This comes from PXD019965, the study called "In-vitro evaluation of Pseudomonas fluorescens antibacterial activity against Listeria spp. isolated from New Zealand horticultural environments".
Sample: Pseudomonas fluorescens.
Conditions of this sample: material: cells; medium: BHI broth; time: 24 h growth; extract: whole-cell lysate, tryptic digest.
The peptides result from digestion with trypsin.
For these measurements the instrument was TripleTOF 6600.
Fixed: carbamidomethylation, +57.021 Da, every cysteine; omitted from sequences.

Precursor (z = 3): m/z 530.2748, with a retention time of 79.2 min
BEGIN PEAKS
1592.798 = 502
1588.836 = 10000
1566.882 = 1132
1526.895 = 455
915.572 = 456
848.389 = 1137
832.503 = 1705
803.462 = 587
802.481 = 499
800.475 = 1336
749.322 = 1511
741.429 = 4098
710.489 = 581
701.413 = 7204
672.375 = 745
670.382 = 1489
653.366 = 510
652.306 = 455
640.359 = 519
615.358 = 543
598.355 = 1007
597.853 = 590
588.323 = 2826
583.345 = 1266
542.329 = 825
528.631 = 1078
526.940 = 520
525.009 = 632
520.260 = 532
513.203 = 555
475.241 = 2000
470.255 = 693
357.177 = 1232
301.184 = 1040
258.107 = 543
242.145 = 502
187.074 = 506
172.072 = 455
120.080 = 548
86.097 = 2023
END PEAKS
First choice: GNVEYWVAQIQPGK [90%]
PTMs: none | Formula: C73H109N19O21 | Explained intensity: 24% | Bond coverage: 6 of 13 | Source protein: Large ribosomal subunit protein uL16 (rplP, Q3K5Z5) | Residues: 88-101 | Species: Pseudomonas fluorescens
Labelled peaks:
BEGIN PEAKS
1592.798 = 502 (unassigned)
1588.836 = 10000 (unassigned)
1566.882 = 1132 (unassigned)
1526.895 = 455 (unassigned)
915.572 = 456 (unassigned)
848.389 = 1137 (b7)
832.503 = 1705 (unassigned)
803.462 = 587 (unassigned)
802.481 = 499 (unassigned)
800.475 = 1336 (unassigned)
749.322 = 1511 (b6)
741.429 = 4098 (y7)
710.489 = 581 (unassigned)
701.413 = 7204 (unassigned)
672.375 = 745 (unassigned)
670.382 = 1489 (y6)
653.366 = 510 (y6-NH3)
652.306 = 455 (unassigned)
640.359 = 519 (unassigned)
615.358 = 543 (unassigned)
598.355 = 1007 (unassigned)
597.853 = 590 (unassigned)
588.323 = 2826 (unassigned)
583.345 = 1266 (unassigned)
542.329 = 825 (y5)
528.631 = 1078 (unassigned)
526.940 = 520 (unassigned)
525.009 = 632 (unassigned)
520.260 = 532 (unassigned)
513.203 = 555 (unassigned)
475.241 = 2000 (unassigned)
470.255 = 693 (unassigned)
357.177 = 1232 (unassigned)
301.184 = 1040 (y3)
258.107 = 543 (unassigned)
242.145 = 502 (unassigned)
187.074 = 506 (unassigned)
172.072 = 455 (b2)
120.080 = 548 (unassigned)
86.097 = 2023 (immonium L/I)
END PEAKS